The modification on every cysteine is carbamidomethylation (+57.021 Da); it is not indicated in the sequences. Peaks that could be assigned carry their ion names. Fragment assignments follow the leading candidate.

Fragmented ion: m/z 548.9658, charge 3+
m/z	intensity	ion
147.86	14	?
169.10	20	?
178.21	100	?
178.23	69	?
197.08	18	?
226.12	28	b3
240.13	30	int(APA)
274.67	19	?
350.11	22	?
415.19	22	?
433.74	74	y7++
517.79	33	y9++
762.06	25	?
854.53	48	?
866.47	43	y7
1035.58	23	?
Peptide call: GAPAAATAPAPTAHK[GG]AK - about even, 55% or other - about even, 45%
Neutral mass: 1643.876 Da

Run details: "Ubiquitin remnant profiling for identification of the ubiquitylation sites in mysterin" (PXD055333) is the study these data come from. The sample was obtained from Homo sapiens. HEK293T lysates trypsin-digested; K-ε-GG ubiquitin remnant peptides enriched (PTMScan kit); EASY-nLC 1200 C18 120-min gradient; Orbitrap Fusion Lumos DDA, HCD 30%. Sample details: strain: HEK293T; material: cells; genotype: mysterin ATPase mutant (K2426A/K2775A) overexpression; extract: K-ε-GG ubiquitin remnant peptide enrichment. Enzyme used for proteolysis: trypsin. Fragment spectra were generated by HCD and measured on Orbitrap Fusion Lumos.